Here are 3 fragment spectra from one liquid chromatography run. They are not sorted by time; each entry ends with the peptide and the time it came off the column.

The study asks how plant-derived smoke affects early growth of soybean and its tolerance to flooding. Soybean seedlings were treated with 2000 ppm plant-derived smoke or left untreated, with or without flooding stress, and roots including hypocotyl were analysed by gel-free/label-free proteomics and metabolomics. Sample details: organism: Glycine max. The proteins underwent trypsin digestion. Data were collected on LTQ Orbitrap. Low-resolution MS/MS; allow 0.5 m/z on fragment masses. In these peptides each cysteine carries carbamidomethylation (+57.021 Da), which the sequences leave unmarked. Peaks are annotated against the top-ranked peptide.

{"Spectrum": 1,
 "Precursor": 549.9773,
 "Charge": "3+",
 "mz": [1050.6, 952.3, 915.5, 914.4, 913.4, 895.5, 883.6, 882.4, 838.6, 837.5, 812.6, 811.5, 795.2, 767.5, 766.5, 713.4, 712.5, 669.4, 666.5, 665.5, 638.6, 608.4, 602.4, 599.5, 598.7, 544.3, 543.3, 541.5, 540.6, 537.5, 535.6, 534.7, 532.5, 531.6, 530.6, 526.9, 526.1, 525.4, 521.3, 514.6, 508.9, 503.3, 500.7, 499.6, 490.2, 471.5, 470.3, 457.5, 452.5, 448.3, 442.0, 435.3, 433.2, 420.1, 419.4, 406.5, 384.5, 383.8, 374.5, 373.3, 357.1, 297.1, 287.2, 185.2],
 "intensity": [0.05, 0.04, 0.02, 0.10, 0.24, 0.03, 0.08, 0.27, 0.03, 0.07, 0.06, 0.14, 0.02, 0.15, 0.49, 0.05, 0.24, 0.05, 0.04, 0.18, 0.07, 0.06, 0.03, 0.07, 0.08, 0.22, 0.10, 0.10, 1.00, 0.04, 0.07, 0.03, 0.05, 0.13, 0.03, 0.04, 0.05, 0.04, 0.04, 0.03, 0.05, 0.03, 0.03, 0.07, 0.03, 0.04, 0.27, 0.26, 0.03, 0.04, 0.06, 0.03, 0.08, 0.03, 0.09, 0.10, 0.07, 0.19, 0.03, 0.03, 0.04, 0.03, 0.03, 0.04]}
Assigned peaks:
ion	m/z
y_7^2	383.8
b_7^2	406.5
y_8^2	419.4
b_8-H2O^2 or b_8-NH3^2	433.2
b_8^2	442.0
y_4 or b_4	470.3
y_10^2	525.4
precursor-H2O^3	544.3
y_6	669.4
b_6	712.5
b_6 M+1	713.4
y_7	766.5
y_7 M+1	767.5
b_7	811.5
b_7 M+1	812.6
y_8	837.5
y_8 M+1	838.6
b_8	882.4
b_8 M+1	883.6
b_10	1050.6
Candidates, best first:
1. RSEPELVAPAKPTPR [0.99]
Elution time: 19.6 minutes

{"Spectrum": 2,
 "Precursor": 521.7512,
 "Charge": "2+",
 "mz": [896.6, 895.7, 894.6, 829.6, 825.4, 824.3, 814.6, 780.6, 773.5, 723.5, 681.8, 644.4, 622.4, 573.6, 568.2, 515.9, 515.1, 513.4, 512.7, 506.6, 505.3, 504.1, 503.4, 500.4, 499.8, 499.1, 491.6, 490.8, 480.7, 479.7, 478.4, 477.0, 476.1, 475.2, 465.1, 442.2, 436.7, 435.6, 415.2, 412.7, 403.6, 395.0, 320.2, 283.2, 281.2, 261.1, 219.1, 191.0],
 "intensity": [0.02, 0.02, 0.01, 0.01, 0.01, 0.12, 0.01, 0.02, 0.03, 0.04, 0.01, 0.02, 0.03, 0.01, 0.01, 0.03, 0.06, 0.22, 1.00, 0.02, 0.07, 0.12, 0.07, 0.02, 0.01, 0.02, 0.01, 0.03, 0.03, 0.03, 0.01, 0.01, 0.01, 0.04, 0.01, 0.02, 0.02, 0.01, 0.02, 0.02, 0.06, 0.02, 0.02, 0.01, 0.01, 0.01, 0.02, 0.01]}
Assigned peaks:
ion	m/z
b_2	219.1
y_7^2	412.7
y_4	475.2
y_4 M+1	476.1
precursor-H2O^2	512.7
y_5	622.4
y_6	723.5
y_7	824.3
y_7 M+1	825.4
Candidates, best first:
1. FATTFNADR [0.98]
Elution time: 22.4 minutes

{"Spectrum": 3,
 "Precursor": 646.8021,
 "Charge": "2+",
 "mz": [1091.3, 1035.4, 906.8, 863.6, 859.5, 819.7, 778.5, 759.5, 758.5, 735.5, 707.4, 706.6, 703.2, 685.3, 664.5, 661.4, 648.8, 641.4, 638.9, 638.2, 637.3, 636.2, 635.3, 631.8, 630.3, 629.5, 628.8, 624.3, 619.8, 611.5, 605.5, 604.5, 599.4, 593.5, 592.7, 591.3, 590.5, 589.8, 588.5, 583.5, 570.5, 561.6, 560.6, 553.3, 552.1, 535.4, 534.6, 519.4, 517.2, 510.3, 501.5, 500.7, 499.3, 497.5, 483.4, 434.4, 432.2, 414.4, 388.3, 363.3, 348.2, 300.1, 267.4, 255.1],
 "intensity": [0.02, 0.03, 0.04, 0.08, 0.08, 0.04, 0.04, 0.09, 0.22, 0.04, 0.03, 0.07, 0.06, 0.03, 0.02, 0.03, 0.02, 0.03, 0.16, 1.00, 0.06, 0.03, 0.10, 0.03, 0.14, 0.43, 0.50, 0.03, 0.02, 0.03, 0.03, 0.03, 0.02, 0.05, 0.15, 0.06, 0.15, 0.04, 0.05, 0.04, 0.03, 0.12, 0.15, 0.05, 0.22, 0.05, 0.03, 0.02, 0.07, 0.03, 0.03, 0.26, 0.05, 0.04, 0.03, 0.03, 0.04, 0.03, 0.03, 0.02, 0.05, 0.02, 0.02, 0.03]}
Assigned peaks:
ion	m/z
y_3-H2O	388.3
b_5-H2O	517.2
b_5	535.4
y_10-H2O^2	552.1
y_5	590.5
precursor-H2O^2	638.2
y_6	661.4
y_7	758.5
y_7 M+1	759.5
y_8	859.5
Candidates, best first:
1. ATTCTPAPSQMK [0.99]
Elution time: 13.6 minutes